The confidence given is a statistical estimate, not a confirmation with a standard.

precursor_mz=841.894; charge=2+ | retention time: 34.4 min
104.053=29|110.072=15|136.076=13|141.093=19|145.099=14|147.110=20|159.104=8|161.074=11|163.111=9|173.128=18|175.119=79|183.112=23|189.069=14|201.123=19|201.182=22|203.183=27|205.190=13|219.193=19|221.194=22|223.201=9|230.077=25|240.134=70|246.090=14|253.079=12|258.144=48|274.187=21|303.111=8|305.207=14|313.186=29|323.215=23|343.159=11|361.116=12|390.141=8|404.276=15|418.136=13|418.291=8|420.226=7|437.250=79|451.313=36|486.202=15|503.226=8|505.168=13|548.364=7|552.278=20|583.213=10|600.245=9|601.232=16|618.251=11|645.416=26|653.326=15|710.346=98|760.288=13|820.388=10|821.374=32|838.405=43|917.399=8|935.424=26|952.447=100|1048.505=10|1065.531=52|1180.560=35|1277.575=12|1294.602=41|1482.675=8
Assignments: 175.12 [y1], 274.19 [y2], 437.25 [y3], 552.28 [y4], 653.33 [y5], 710.35 [y6], 838.41 [y7], 952.45 [y8], 1065.53 [y9], 1180.56 [y10], 1294.60 [y11], 1482.68 [y13], 201.12 [b2], 258.14 [b3], 503.23 [b5], 618.25 [b6], 420.23 [y3-NH3], 820.39 [y7-H2O], 821.37 [y7-NH3], 935.42 [y8-NH3], 1048.51 [y9-NH3], 1277.58 [y11-NH3], 183.11 [b2-H2O], 240.13 [b3-H2O], 486.20 [b5-NH3], 600.25 [b6-H2O], 601.23 [b6-NH3], 173.13 [a2], 161.07 [int GM-CO], 189.07 [int GM], 230.08 [int ND], 246.09 [int MN], 303.11 [int GMN], 343.16 [int NDL], 361.12 [int MND], 390.14 [int SGMN], 418.14 [int GMND], 104.05 [immonium M], 136.08 [immonium Y]
Likeliest peptide: LSGMNDLNQGTDYVR - 0.99
Modified residues: none; Monoisotopic mass: 1681.7730 Da; Explained intensity: 73%; Bonds covered: 13 of 14; Precursor neutral mass: 1681.773 Da; Order not fixed by the main ion series: L1-S2

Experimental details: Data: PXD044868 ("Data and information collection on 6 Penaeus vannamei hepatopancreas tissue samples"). The sample derives from Penaeus vannamei. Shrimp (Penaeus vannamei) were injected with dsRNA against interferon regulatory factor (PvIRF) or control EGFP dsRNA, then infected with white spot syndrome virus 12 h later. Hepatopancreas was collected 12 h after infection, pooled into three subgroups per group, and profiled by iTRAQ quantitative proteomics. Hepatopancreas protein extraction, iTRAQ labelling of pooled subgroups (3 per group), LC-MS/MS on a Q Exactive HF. Experimental condition: material: hepatopancreas; treatment: white spot syndrome virus infection; time: 12 h post infection. Protease for the digest: trypsin. Source instrument: Q Exactive HF.